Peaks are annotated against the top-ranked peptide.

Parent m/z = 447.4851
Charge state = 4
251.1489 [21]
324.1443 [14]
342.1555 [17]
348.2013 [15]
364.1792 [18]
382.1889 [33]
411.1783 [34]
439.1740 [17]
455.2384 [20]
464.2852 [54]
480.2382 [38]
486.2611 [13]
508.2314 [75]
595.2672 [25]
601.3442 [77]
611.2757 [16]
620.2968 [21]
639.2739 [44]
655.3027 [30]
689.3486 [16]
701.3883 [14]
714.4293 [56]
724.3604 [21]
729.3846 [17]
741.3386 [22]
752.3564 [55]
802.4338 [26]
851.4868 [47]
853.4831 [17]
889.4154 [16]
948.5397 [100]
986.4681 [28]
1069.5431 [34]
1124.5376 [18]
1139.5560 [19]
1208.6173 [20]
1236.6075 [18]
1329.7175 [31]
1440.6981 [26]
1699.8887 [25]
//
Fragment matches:
  464.2852 y4+
  601.3442 y5+ +H
  714.4293 y6+ +L
  851.4868 y7+ +H
  948.5397 y8+ +P
  1329.7175 y11+ +HML
  1699.8887 y14+ +PC[Carbamidomethyl]L
  595.2672 b5+
  342.1555 internal HFG
  348.2013 internal LPH
  382.1889 internal LHM
  411.1783 internal C[Carbamidomethyl]LH
  455.2384 internal LHFG
  508.2314 internal PC[Carbamidomethyl]LH
  639.2739 internal PC[Carbamidomethyl]LHM
  689.3486 internal PHLHFG
  752.3564 internal PC[Carbamidomethyl]LHML
Putative peptide: SPC[Carbamidomethyl]LHMLPHLHFGLK (firm)
Modifications: carbamidomethylation on C3
Theoretical neutral mass: 1785.9171 Da
Error: -3.2 ppm
Share of listed intensity explained: 60%
Bonds covered: 8 of 14
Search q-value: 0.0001
Species: Mus musculus
Precursor neutral mass: 1785.911 Da
Cleavage: one end was not made by the enzyme

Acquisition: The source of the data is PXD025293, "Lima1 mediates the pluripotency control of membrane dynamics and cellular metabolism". The specimen is from Mus musculus. Recorded for this sample: treatment: proximity-dependent biotinylation of Lima1 interactors; extract: anti-biotin antibody enrichment of biotinylated peptides. The digestion used trypsin. Instrument | timsTOF Pro. Peaks come from MaxQuant's processed lists, in which most multiply charged fragments are given as 1+.